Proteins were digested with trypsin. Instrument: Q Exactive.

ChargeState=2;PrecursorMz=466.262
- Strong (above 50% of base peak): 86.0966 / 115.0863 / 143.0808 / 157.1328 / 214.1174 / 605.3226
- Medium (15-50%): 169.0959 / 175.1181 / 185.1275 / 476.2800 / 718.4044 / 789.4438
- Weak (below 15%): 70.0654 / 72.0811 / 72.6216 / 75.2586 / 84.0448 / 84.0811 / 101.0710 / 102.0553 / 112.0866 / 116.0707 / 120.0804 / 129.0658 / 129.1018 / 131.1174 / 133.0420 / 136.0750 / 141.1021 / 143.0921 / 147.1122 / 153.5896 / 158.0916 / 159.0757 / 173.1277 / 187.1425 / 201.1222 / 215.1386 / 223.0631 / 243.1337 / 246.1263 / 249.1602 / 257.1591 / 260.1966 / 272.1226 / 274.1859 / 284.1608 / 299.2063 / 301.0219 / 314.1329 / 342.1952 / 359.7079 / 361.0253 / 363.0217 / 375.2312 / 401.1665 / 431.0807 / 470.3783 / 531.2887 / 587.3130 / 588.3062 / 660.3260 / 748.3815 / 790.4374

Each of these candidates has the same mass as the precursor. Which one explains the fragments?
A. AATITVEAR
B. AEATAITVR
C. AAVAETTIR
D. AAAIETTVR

AAAIETTVR, choice D. Matches (b and y ions) = 3 for A, 4 for B, 3 for C and 10 for D.

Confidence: secure
Assigned peaks:
mz,ion
72.0811,imm. V
84.0448,imm. E-H2O
86.0966,imm. L/I
102.0553,imm. E
112.0866,imm. R-NH3
115.0863,a2
143.0808,b2
157.1328,internal-AI-CO
158.0916,y1-NH3
173.1277,internal-TV-CO
175.1181,y1
185.1275,internal-AI
201.1222,internal-TV
214.1174,b3
215.1386,internal-IE-CO
243.1337,internal-IE
257.1591,y2-NH3
274.1859,y2
359.7079,y6 2+
375.2312,y3
476.2800,y4
587.3130,y5-H2O
605.3226,y5
718.4044,y6
789.4438,y7